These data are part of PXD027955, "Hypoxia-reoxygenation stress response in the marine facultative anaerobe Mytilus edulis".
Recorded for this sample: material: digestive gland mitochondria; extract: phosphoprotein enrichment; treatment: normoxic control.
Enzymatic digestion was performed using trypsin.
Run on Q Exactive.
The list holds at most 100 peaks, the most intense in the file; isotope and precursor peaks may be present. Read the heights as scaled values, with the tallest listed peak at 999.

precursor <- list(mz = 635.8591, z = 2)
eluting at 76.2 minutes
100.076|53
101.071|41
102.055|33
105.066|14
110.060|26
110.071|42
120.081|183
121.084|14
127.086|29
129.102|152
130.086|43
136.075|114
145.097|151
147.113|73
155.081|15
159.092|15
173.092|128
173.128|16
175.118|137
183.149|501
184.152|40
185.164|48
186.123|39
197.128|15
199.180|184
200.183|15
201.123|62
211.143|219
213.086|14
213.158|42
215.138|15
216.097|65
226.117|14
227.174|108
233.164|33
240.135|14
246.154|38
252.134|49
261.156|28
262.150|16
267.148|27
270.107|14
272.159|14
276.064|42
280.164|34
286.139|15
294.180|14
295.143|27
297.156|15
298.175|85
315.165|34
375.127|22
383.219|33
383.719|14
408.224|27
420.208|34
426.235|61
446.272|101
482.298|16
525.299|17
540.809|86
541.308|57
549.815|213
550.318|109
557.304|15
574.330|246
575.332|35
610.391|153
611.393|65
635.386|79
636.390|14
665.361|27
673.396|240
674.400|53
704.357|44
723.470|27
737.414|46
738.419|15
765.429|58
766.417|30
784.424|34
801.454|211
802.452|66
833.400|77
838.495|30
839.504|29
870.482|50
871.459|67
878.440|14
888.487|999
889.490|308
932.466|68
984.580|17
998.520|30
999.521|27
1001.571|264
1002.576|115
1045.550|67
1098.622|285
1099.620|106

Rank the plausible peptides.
{"ATPLSQVQSLAR": 0.99}

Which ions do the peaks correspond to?
Q immonium at 101.071; a2 at 145.097; b2-H2O at 155.081; b2 at 173.092; internal-LS-CO at 173.128; y1 at 175.118; internal-PL-CO at 183.149; internal-PL-CO M+1 at 184.152; internal-LS at 201.123; internal-PL at 211.143; internal-SQ at 216.097; y2 at 246.154; b3-H2O at 252.134; internal-SLA at 272.159; internal-PLS-H2O at 280.164; internal-SQV-H2O at 297.156; internal-PLS at 298.175; internal-SQV at 315.165; internal-PLSQ at 426.235; y4 at 446.272; internal-PLSQV at 525.299; y10-H2O²⁺ at 540.809; y10-H2O²⁺ M+1 at 541.308; y10²⁺ at 549.815; y10²⁺ M+1 at 550.318; y5-NH3 at 557.304; y5 at 574.330; y5 M+1 at 575.332; y6 at 673.396; y6 M+1 at 674.400; y7-NH3 at 784.424; y7 at 801.454; y7 M+1 at 802.452; y8-H2O at 870.482; y8-NH3 at 871.459; y8 at 888.487; y8 M+1 at 889.490; y9 at 1001.571; y9 M+1 at 1002.576; y10 at 1098.622; y10 M+1 at 1099.620

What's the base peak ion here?
The ion observed at m/z 888.487 is y8. It represents the last 8 residues (SQVQSLAR), charge 1+.